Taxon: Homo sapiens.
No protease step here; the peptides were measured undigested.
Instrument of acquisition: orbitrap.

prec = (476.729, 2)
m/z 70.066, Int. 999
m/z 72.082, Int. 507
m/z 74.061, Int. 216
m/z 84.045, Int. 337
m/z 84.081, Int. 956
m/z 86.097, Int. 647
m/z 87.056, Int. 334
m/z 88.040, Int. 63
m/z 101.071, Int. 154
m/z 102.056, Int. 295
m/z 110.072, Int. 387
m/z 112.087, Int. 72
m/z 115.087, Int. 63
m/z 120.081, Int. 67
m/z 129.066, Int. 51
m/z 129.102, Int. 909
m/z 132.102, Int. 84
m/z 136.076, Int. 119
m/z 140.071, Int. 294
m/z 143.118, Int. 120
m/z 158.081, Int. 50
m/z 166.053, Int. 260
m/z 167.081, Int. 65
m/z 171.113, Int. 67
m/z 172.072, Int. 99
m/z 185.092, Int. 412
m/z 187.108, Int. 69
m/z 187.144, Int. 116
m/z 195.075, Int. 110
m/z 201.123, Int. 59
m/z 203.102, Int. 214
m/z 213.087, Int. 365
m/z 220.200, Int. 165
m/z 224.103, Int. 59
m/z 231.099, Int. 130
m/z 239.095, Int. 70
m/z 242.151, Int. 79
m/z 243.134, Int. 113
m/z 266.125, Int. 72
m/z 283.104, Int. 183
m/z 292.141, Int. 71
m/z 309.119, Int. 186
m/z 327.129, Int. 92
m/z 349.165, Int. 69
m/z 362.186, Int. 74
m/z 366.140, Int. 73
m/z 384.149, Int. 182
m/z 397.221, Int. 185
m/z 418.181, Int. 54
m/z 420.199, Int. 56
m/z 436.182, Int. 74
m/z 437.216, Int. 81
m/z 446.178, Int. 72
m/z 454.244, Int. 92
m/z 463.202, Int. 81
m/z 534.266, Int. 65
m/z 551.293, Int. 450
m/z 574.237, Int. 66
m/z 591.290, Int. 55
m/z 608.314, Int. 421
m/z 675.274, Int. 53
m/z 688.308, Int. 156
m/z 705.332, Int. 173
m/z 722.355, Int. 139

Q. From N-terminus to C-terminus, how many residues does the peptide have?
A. Residues: 9.

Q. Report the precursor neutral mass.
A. Mass (neutral) 951.443 Da, computed as (m/z − 1.00728) × 2.

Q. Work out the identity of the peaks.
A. 132.102 [y1]; 397.221 [y3]; 454.244 [y4]; 551.293 [y5]; 608.314 [y6]; 722.355 [y7]; 231.099 [b2]; 242.151 [y2-H2O]; 243.134 [y2-NH3]; 437.216 [y4-NH3]; 534.266 [y5-NH3]; 591.290 [y6-NH3]; 705.332 [y7-NH3]; 213.087 [b2-H2O]; 327.129 [b3-H2O]; 384.149 [b4-H2O]; 675.274 [b7-H2O]; 102.056 [a1]; 203.102 [a2]; 172.072 [int. NG]; 266.125 [int. HQ]; 292.141 [int. PGH]; 349.165 [int. GPGH]; 420.199 [int. PGHQ]; 70.066 [immonium P]; 74.061 [immonium T]; 84.045 [immonium E-H2O]; 86.097 [immonium L/I]; 87.056 [immonium N]; 101.071 [immonium Q]; 110.072 [immonium H]

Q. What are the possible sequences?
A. ETNGPGHQL [0.99]

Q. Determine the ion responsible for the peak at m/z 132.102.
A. m/z 132.102 is due to y1, that is, the last residue (L), charge 1+.

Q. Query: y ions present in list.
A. y1, y3, y4, y5, y6 and y7.